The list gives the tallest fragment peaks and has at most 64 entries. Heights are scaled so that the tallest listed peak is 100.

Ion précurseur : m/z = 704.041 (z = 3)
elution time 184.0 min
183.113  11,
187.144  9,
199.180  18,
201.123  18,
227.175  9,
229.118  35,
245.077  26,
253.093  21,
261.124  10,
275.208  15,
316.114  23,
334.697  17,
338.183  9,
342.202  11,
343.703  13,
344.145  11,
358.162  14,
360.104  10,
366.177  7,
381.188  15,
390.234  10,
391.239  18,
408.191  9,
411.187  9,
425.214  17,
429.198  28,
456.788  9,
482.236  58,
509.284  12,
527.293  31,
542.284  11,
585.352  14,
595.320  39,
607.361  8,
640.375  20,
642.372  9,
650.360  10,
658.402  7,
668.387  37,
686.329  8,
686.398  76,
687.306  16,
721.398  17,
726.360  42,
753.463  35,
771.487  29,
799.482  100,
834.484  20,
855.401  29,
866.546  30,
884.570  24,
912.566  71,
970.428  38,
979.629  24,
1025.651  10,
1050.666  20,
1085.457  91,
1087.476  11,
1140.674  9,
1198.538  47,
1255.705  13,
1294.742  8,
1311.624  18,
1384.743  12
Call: RLPAFTILLDDEMLGSYR
Match confidence: 99%
Elemental formula: C95H152N24O28S
Theoretical neutral mass: 2109.0929 Da
Intensity explained: 68%
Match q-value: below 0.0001
Residues whose order the peaks leave open: R1-F5, Y17-R18
Ion assignments:
- 199.180: internal-IL-CO
- 201.123: internal-LD-CO
- 227.175: internal-IL
- 229.118: internal-LD
- 245.077: internal-DE
- 334.697: b6-H2O++
- 338.183: y2
- 342.202: internal-LLD
- 343.703: b6++
- 344.145: internal-LDD
- 360.104: internal-DDE
- 391.239: b7-H2O++
- 408.191: y3-NH3
- 425.214: y3
- 456.788: b8++
- 482.236: y4
- 585.352: b5
- 595.320: y5
- 658.402: a6
- 668.387: b6-H2O
- 686.398: b6
- 726.360: y6
- 771.487: a7
- 799.482: b7
- 855.401: y7
- 884.570: a8
- 912.566: b8
- 970.428: y8
- 1025.651: b9
- 1085.457: y9
- 1140.674: b10
- 1198.538: y10
- 1255.705: b11
- 1311.624: y11
- 1384.743: b12

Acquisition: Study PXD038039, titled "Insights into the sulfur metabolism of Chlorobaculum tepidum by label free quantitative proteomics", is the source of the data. Species: Chlorobaculum tepidum TLS. Conditions of this sample: material: whole cell lysate; time: 40 hours post incubation. Protease used: trypsin. The technique used to fragment the peptides was HCD.